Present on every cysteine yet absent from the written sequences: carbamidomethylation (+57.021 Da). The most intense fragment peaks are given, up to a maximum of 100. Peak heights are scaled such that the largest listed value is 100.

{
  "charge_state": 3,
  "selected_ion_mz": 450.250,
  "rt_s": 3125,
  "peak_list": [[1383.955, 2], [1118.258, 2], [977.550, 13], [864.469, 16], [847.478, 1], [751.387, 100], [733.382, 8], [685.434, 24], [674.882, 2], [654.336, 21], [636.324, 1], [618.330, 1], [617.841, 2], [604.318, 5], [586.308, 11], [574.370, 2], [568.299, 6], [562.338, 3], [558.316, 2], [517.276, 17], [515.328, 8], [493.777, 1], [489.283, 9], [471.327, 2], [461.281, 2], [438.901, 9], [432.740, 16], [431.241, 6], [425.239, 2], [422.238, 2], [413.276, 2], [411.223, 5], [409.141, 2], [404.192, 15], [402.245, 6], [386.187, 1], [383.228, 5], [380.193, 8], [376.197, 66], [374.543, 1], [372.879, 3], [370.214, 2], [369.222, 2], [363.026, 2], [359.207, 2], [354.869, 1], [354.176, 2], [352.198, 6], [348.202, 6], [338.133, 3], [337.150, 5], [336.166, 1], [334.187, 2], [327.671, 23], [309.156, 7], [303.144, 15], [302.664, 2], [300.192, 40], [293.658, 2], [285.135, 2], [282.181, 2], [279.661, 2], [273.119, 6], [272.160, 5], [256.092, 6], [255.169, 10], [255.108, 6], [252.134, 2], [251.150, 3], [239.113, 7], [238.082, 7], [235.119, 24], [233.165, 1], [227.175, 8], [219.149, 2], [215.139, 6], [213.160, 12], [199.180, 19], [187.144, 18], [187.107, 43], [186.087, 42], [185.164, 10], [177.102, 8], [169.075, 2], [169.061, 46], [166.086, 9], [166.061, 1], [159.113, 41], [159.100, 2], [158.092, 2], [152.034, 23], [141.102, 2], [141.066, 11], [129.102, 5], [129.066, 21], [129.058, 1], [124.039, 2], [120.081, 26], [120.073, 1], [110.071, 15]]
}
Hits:
  GQSVILPHLTHF | 0.99
PTMs: none
Calculated mass: 1347.7299 Da
Bond coverage: 11 of 11
Residues the ladder does not order: none
Labelled peaks:
m/z 110.07: imm H
m/z 120.08: imm F
m/z 158.09: a2
m/z 159.11: internal-SV-CO
m/z 166.09: y1
m/z 169.06: b2-NH3
m/z 185.16: internal-VI-CO
m/z 186.09: b2
m/z 187.11: internal-SV
m/z 187.14: internal-LT-CO
m/z 199.18: internal-IL-CO
m/z 213.16: internal-VI
m/z 215.14: internal-LT
m/z 227.18: internal-IL
m/z 235.12: internal-PH
m/z 239.11: internal-TH
m/z 251.15: internal-HL
m/z 255.11: b3-H2O
m/z 256.09: b3-NH3
m/z 273.12: b3
m/z 282.18: internal-SVI-H2O
m/z 285.14: y2-H2O
m/z 300.19: internal-SVI
m/z 303.14: y2
m/z 327.67: y5^2
m/z 334.19: internal-HLT-H2O
m/z 348.20: internal-LPH
m/z 352.20: internal-HLT
m/z 354.18: b4-H2O
m/z 376.20: y6^2
m/z 404.19: y3
m/z 413.28: internal-SVIL
m/z 431.24: y11^3
m/z 432.74: y7^2
m/z 489.28: y8^2
m/z 517.28: y4
m/z 586.31: internal-PHLTH
m/z 636.32: y5-H2O
m/z 654.34: y5
m/z 733.38: y6-H2O
m/z 751.39: y6
m/z 864.47: y7
m/z 977.55: y8

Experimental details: Species of origin: Homo sapiens. Peptides were fragmented with HCD.